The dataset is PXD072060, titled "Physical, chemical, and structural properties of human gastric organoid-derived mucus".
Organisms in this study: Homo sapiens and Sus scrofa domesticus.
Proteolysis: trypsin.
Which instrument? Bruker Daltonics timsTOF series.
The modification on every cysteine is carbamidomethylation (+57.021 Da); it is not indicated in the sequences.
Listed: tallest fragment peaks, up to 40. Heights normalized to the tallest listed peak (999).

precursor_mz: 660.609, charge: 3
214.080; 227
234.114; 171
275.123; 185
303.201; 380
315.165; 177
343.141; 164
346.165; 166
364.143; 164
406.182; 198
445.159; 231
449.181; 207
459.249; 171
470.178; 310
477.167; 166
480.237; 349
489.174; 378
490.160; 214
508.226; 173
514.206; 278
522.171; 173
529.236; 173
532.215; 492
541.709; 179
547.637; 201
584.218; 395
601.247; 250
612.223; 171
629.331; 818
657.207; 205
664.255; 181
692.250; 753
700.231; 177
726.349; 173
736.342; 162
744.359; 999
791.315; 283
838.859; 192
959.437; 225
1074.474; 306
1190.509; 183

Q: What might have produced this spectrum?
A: GCSLNCVDDSQDYYVGK
Reliability: confident
Alternatives: n/a

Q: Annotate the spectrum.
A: y3 303.201 | y5++ 315.165 | int NCVD 489.174 | int CVDD 490.160 | b5-H2O 514.206 | y9-NH3++ 529.236 | b5 532.215 | y5 629.331 | a6 664.255 | b6 692.250 | y6-H2O 726.349 | y6 744.359 | b7 791.315 | y8 959.437 | y9 1074.474